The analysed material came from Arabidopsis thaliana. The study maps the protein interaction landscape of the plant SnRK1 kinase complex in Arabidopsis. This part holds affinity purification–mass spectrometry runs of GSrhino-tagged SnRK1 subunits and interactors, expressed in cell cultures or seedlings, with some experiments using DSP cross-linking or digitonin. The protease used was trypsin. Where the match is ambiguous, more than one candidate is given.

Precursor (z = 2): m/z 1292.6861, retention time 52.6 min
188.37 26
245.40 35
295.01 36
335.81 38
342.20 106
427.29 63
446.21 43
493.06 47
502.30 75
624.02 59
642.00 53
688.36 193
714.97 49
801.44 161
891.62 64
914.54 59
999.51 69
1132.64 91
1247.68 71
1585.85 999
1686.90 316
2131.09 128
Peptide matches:
1. LLDIADEQTPLQDAFLLADDVLR	probable
Mods: none
Elemental formula: C115H186N28O39
Mass error: +5.6 ppm
Bond coverage: 9 of 22
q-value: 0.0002
Protein match: Cell division protein FtsZ homolog 1, chloroplastic (FTSZ1, Q42545)
Protein positions: 231-253
Taxon: Arabidopsis thaliana
Precursor neutral mass: 2583.358 Da
Order not fixed by the main ion series: L1-D3, I4-Q8, P10-Q12, A14-F15, A18-D19, D20-R23
Annotated peaks:
188.37 26 unknown
245.40 35 unknown
295.01 36 unknown
335.81 38 unknown
342.20 106 b3
427.29 63 unknown
446.21 43 unknown
493.06 47 unknown
502.30 75 y4
624.02 59 unknown
642.00 53 unknown
688.36 193 y6
714.97 49 unknown
801.44 161 y7
891.62 64 unknown
914.54 59 y8
999.51 69 b9
1132.64 91 y10
1247.68 71 y11
1585.85 999 y14
1686.90 316 y15
2131.09 128 unknown